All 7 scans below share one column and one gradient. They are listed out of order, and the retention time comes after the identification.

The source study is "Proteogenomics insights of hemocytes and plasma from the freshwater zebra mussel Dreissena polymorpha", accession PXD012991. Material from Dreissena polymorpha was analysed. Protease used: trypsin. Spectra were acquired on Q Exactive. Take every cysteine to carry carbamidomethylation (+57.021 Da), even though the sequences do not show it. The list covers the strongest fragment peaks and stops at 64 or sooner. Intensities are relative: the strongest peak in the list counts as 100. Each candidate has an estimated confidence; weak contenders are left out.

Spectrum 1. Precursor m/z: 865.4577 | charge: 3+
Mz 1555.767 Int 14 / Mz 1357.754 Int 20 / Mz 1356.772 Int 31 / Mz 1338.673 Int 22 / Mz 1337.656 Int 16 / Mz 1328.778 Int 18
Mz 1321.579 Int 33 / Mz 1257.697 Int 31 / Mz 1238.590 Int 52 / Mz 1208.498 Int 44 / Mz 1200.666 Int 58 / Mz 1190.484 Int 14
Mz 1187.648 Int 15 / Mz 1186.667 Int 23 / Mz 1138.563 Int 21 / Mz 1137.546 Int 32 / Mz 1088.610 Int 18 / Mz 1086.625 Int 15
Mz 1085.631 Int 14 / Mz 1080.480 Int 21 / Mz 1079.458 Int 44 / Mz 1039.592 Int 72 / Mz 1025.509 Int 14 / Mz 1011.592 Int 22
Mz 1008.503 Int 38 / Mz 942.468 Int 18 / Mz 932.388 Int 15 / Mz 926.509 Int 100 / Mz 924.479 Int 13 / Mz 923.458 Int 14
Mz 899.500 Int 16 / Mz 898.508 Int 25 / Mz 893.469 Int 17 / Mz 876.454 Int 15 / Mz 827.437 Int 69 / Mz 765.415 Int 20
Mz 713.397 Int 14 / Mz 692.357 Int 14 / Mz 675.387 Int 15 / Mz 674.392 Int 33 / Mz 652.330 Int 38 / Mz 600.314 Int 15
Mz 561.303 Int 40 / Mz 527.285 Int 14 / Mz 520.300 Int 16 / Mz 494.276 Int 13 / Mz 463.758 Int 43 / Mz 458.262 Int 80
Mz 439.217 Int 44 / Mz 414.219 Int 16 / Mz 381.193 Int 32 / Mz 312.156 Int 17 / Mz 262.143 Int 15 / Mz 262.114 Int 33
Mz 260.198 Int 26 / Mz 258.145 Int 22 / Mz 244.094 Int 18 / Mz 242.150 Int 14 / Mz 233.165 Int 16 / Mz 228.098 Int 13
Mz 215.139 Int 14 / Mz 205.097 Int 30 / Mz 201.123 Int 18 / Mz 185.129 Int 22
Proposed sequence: IRENSINVIFAVTEDQLNVYEK
ID confidence: firm
Runners-up: none in contention
What each peak is:
201.123: internal-SI
242.150: internal-QL
244.094: internal-EN
258.145: y_2-H2O
414.219: b_7²⁺
439.217: y_3
463.758: b_8²⁺
520.300: b_9²⁺
600.314: b_5
652.330: y_5
713.397: b_6
765.415: y_6
827.437: b_7
876.454: y_7-NH3
893.469: y_7
898.508: a_8
926.509: b_8
1008.503: y_8
1011.592: a_9
1039.592: b_9
1137.546: y_9
1186.667: b_10
1238.590: y_10
1257.697: b_11
1328.778: a_12
1337.656: y_11
1356.772: b_12
1555.767: y_13
Likely co-fragmented peptide: IATSGVDGQLIIWDIK (2+), giving b_2 185.129, y_2 260.198, y_4 561.303, y_5 674.392, y_9 1085.631, y_10 1200.666
Elution time: 79.9 minutes

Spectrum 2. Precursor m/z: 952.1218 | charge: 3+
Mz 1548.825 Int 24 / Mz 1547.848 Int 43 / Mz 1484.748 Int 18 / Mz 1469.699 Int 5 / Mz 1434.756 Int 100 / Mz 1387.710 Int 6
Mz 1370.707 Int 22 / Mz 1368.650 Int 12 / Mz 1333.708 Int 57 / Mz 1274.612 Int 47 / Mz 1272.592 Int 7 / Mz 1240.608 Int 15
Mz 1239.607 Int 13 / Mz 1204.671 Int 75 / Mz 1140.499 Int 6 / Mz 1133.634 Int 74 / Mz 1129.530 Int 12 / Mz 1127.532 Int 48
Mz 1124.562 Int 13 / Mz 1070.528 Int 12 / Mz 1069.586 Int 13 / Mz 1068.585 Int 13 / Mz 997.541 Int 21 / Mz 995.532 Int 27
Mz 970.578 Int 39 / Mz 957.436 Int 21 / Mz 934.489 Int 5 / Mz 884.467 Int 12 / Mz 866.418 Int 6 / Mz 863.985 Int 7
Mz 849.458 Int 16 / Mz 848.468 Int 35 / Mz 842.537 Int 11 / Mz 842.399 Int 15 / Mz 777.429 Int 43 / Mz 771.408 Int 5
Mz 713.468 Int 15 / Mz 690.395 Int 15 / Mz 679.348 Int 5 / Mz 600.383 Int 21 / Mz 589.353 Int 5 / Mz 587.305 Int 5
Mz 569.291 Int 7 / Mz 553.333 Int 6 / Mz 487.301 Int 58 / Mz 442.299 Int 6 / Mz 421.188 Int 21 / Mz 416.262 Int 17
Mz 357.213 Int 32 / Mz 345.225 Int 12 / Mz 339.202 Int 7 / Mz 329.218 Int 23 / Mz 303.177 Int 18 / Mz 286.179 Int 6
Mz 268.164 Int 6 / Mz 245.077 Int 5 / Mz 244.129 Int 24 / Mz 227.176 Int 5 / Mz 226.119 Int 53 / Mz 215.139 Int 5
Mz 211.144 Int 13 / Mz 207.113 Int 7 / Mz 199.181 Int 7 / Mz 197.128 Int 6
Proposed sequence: SFWVAPNHFADLTEDEFASTMLGLR
ID confidence: firm
Runners-up: none in contention
What each peak is:
207.113: a_2
345.225: y_3
421.188: b_3
589.353: y_5
690.395: y_6
777.429: y_7
848.468: y_8
995.532: y_9
1239.607: y_11
1240.608: y_11+i
1272.592: b_11
1368.650: y_12
1469.699: y_13
Likely co-fragmented peptide: IIFHPEFLASTNPLFGLDYEEFVR (3+), giving b_2 227.176, b_7 884.467, y_7 957.436, b_9 1068.585, y_9 1127.532, y_10 1274.612, b_12 1370.707, y_12 1484.748
Elution time: 86.6 minutes

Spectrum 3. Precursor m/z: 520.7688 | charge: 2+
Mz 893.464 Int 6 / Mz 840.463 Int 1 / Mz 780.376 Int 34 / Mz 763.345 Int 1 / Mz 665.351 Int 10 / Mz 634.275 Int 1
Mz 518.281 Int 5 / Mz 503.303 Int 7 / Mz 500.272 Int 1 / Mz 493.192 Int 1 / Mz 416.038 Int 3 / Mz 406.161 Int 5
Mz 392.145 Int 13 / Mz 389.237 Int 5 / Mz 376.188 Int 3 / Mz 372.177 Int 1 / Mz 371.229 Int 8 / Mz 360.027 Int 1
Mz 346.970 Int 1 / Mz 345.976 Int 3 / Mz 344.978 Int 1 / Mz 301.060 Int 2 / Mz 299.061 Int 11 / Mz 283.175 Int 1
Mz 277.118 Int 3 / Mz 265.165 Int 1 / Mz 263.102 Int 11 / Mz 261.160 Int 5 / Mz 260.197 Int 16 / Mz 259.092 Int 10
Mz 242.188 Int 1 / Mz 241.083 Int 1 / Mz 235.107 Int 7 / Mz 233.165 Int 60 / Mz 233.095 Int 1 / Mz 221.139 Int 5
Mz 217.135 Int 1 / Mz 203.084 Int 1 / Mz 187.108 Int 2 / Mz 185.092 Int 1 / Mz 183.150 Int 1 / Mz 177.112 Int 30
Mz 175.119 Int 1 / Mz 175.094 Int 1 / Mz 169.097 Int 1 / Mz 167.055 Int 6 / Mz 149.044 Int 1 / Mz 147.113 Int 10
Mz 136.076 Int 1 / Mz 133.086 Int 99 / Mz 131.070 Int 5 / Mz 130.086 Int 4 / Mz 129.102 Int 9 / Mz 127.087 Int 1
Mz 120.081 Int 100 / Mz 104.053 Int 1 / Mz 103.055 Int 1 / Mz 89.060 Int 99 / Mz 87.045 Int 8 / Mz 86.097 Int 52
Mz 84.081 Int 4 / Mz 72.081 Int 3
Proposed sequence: FIDFEELK
ID confidence: firm
Runners-up: none in contention
What each peak is:
84.081: imm. K-NH3
86.097: imm. L/I
120.081: imm. F
129.102: y_1-H2O
130.086: y_1-NH3
147.113: y_1
233.165: a_2
235.107: internal-DF-CO
241.083: internal-EE-H2O
242.188: y_2-H2O
259.092: internal-EE
260.197: y_2
261.160: b_2
263.102: internal-DF
277.118: internal-FE
371.229: y_3-H2O
372.177: internal-EEL
376.188: b_3
389.237: y_3
392.145: internal-DFE
406.161: internal-FEE
500.272: y_4-H2O
518.281: y_4
665.351: y_5
780.376: y_6
893.464: y_7
Elution time: 69.2 minutes

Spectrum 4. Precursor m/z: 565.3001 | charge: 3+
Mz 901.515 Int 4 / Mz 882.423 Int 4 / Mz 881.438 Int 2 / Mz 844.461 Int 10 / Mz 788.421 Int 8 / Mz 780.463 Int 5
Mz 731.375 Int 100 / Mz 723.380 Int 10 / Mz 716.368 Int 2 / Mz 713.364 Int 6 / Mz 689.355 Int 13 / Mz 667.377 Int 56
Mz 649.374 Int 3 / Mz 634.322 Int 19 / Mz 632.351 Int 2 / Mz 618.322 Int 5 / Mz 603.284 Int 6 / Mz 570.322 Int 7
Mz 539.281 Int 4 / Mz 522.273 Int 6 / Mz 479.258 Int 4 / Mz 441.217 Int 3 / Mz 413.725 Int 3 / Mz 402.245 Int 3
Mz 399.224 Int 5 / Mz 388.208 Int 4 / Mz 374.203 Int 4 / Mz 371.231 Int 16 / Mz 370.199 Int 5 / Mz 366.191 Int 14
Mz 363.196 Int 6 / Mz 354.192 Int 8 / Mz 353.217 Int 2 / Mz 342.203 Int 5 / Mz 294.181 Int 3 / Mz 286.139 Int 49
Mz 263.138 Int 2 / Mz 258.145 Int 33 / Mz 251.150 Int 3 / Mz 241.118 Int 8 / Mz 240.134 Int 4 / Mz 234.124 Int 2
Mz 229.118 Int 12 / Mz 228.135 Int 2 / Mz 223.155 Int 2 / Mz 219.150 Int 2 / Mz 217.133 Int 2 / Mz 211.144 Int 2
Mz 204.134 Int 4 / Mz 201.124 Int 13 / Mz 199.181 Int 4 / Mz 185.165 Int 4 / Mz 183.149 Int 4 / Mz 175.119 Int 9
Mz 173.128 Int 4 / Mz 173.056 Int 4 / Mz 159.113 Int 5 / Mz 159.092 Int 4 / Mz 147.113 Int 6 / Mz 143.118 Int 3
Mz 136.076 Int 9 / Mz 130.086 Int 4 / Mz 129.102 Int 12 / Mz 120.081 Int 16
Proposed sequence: HLHHLSFVPFGFAGK
ID confidence: good
Runners-up: none in contention
What each peak is:
120.081: imm. F
129.102: y_1-H2O
130.086: y_1-NH3
147.113: y_1
204.134: y_2
223.155: a_2
240.134: y_5²⁺
251.150: b_2
258.145: y_3-NH3
263.138: b_4²⁺
354.192: b_6-H2O²⁺
363.196: b_6²⁺
370.199: b_3-H2O
388.208: b_3
479.258: y_5
713.364: y_13-H2O²⁺
723.380: y_7
Elution time: 56.9 minutes

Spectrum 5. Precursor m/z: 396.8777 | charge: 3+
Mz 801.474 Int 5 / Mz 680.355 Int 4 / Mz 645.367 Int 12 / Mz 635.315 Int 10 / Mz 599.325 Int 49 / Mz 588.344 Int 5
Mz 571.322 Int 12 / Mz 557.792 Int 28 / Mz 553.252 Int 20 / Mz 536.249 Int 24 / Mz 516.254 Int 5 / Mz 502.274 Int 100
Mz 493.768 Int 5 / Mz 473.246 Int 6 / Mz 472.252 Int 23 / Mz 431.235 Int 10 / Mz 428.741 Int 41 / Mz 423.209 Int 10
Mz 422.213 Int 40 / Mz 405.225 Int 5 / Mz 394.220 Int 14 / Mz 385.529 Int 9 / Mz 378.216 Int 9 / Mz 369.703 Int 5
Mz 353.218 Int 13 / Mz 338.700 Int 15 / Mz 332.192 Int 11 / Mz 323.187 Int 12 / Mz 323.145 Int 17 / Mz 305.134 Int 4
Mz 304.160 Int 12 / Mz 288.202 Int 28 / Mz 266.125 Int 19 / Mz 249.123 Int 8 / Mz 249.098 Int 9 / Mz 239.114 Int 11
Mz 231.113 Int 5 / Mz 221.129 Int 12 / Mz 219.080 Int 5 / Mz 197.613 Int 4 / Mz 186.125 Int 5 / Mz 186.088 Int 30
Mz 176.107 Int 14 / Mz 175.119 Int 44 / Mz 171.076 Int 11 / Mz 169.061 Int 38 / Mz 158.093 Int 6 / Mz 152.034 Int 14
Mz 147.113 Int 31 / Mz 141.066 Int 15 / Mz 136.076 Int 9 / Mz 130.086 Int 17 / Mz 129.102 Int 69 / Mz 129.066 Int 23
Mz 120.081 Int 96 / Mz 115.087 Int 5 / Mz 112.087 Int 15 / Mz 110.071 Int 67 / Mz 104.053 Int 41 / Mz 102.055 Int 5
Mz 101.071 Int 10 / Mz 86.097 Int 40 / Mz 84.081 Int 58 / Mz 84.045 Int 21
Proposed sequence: GQFTRPAGAQR
ID confidence: firm
Runners-up: none in contention
What each peak is:
84.045: imm. Q-NH3
101.071: imm. Q
112.087: imm. R-NH3
120.081: imm. F
158.093: a_2
169.061: b_2-NH3
175.119: y_1
186.088: b_2
369.703: y_7-NH3²⁺
378.216: y_7²⁺
405.225: internal-FTR
428.741: y_8²⁺
431.235: y_4
502.274: y_5
557.792: y_10-NH3²⁺
599.325: y_6
Elution time: 16.6 minutes

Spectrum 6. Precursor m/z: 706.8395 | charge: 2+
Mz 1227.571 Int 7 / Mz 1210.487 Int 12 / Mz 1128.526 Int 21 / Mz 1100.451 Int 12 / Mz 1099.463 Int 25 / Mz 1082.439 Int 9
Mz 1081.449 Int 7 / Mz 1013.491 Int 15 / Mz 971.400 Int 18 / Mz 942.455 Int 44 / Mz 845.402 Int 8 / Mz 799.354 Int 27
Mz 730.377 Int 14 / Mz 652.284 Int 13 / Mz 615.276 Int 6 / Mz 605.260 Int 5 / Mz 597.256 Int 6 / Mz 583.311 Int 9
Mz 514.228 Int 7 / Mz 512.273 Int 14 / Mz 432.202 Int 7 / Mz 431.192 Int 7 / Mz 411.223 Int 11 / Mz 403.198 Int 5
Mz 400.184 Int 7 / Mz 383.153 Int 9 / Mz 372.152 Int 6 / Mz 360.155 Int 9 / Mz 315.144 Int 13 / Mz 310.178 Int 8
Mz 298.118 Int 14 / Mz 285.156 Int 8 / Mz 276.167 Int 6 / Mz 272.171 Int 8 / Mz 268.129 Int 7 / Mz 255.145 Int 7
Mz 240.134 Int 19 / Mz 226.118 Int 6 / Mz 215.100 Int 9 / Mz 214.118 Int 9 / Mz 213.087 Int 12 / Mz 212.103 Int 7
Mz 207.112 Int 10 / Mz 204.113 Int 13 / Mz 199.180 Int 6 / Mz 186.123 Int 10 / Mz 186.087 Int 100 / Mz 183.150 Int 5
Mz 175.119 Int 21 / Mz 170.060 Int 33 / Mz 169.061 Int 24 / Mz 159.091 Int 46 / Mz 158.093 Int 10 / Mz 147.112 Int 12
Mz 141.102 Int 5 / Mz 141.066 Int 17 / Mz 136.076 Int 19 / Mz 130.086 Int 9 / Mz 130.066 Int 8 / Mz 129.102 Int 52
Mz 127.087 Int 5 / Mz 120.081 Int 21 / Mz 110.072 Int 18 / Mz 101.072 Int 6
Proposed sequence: ANVDAPDFATTYK
ID confidence: firm
Runners-up: none in contention
What each peak is:
120.081: imm. F
129.102: y_1-H2O
130.086: y_1-NH3
136.076: imm. Y
147.112: y_1
158.093: a_2
169.061: b_2-NH3
186.087: b_2
186.123: internal-NV-CO
213.087: internal-PD
214.118: internal-NV
268.129: b_3-NH3
285.156: b_3
310.178: y_2
360.155: internal-PDF
383.153: b_4-NH3
400.184: b_4
411.223: y_3
431.192: internal-APDF
512.273: y_4
583.311: y_5
730.377: y_6
845.402: y_7
942.455: y_8
1013.491: y_9
1128.526: y_10
1227.571: y_11
Elution time: 50.3 minutes

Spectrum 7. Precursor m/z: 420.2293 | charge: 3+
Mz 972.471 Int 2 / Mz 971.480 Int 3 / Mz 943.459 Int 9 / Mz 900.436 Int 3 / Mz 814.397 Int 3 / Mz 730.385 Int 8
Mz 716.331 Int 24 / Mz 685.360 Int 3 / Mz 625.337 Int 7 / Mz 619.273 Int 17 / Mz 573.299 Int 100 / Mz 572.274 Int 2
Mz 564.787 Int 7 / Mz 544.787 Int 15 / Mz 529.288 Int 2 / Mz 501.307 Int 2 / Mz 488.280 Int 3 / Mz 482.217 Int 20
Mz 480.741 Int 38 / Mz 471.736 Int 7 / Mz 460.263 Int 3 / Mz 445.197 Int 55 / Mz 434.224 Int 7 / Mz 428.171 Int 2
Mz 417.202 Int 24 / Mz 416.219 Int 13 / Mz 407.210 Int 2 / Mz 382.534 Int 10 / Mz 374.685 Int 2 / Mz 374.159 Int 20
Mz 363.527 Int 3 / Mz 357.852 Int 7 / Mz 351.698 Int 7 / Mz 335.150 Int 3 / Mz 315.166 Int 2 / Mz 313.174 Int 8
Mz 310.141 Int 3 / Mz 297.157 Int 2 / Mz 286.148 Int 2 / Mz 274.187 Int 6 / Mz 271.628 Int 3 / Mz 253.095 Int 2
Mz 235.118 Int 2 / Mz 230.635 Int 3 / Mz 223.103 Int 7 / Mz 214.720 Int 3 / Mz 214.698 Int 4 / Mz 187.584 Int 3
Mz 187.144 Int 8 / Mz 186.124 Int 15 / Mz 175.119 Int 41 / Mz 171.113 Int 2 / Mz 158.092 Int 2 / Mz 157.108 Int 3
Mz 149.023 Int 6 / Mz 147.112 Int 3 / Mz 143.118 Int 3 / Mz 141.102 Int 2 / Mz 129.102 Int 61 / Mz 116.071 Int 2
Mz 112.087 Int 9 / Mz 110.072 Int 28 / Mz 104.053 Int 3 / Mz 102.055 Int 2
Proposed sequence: LGKEEIERER
ID confidence: firm
Runners-up: none in contention
What each peak is:
102.055: imm. E
112.087: imm. R-NH3
141.102: b_3-H2O²⁺
143.118: a_2
157.108: y_1-H2O
158.092: y_1-NH3
171.113: b_2
175.119: y_1
230.635: y_3²⁺
286.148: y_2-H2O
297.157: internal-GKE-H2O
315.166: internal-GKE
351.698: y_5²⁺
363.527: y_8³⁺
382.534: y_9³⁺
407.210: y_6-H2O²⁺
416.219: y_6²⁺
460.263: y_3
471.736: y_7-H2O²⁺
480.741: y_7²⁺
544.787: y_8²⁺
564.787: y_9-NH3²⁺
572.274: y_4-NH3
573.299: y_9²⁺
685.360: y_5-NH3
814.397: y_6-NH3
Likely co-fragmented peptide: RGCAPPHFCR (3+), giving y_2 335.150, b_3 374.159, b_4 445.197, y_3 482.217, y_4 619.273, y_5 716.331
Elution time: 17.5 minutes